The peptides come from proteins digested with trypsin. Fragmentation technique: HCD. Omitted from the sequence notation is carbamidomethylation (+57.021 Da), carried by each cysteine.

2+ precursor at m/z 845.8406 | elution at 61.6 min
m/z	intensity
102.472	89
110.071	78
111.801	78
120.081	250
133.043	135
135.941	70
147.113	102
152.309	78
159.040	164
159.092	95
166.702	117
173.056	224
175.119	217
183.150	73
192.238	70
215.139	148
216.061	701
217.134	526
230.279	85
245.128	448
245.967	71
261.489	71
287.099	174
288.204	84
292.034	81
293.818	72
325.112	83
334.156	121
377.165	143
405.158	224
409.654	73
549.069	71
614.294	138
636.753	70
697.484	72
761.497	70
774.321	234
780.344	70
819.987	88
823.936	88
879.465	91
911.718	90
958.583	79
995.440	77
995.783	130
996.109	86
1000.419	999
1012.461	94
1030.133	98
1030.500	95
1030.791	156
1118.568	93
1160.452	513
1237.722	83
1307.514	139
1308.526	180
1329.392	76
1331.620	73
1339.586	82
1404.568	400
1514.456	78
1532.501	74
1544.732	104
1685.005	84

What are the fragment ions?
175.119 (y1), 614.294 (y4), 774.321 (y5), 1000.419 (y7), 1160.452 (y8), 1307.514 (y9), 1404.568 (y10), 159.040 (b1), 216.061 (b2), 287.099 (b3), 217.134 (PF-CO internal), 245.128 (PF internal), 405.158 (PFC internal), 120.081 (imm(F)), 133.043 (imm(C(cam))), 1308.526 (y9 M+1)

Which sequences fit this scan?
(carb)-DGAPFCPECYFER, 99%

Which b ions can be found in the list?
b1, b2 and b3.